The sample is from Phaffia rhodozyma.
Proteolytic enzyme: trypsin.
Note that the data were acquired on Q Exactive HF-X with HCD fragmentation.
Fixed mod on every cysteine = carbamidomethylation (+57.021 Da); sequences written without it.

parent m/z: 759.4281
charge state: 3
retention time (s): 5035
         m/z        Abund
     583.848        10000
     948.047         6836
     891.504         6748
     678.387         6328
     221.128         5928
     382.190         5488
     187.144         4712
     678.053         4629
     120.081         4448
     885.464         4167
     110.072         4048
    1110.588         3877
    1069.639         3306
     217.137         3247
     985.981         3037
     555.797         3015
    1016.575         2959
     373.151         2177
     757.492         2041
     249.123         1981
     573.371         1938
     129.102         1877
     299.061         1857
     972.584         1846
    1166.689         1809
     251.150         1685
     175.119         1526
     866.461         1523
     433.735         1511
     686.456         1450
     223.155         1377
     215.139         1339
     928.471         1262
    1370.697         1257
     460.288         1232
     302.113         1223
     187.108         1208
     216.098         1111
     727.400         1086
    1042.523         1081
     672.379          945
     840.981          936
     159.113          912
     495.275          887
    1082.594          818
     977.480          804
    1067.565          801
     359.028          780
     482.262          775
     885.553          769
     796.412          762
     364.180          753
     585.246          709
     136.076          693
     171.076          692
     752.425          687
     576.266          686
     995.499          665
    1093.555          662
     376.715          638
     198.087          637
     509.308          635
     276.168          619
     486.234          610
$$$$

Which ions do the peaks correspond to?
y1 175.119
y2 276.168
y4 460.288
y5 573.371
y6 686.456
y7 757.492
y8 885.553
y9 972.584
y10 1069.639
y11 1166.689
y11^2 583.848
y15^2 840.981
y16^2 891.504
y17^2 948.047
y18^2 1016.575
y18^3 678.053
b3 382.190
b4 495.275
b6 752.425
b6^2 376.715
b9 1110.588
b9^2 555.797
b3-H2O 364.180
b9-NH3 1093.555
a2 217.137
a9 1082.594
internal IT-CO 187.144
internal SQ-H2O 198.087
internal IT 215.139
internal SQ 216.098
internal LH-CO 223.155
internal LH 251.150
immonium H 110.072
immonium F 120.081
y18^3 13C 678.387

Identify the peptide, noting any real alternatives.
MLHITRPFNPPSQAILAITR - very high